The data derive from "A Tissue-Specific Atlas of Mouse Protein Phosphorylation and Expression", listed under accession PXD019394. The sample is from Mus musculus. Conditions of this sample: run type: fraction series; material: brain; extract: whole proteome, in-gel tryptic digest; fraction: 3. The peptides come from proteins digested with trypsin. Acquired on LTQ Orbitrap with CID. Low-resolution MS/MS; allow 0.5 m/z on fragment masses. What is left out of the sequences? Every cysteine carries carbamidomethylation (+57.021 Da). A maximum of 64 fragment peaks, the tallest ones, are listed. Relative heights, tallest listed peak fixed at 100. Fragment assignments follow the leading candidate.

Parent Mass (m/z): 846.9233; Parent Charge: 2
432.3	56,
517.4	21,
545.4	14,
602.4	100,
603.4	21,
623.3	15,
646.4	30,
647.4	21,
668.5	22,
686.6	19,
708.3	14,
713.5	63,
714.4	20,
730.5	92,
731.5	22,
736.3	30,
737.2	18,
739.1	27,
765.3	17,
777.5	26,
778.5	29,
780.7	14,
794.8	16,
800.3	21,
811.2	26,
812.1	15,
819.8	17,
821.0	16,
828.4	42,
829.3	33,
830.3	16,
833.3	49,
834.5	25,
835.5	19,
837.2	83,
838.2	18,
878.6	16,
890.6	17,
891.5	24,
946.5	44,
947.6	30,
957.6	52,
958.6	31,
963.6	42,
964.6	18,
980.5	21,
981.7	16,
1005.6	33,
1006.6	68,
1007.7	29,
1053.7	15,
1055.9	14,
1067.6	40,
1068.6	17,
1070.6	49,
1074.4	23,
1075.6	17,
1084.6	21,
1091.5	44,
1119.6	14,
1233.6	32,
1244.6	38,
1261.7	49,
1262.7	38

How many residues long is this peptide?
Length: 14 residues.

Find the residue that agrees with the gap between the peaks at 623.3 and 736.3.
Here the gap is 113.0, a match for leucine or isoleucine (L/I) with its residue mass of 113.1.

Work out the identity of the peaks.
432.3 y3; 545.4 y4; 602.4 y5; 603.4 y5 isotope; 623.3 b5; 730.5 y6; 731.5 y6 isotope; 736.3 b6; 737.2 b6 isotope; 957.6 y8; 958.6 y8 isotope; 963.6 b8; 964.6 b8 isotope; 1070.6 y9; 1091.5 b9; 1261.7 b11; 1262.7 b11 isotope

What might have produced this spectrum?
GYECILNIQGIEQR
Conf.: 99%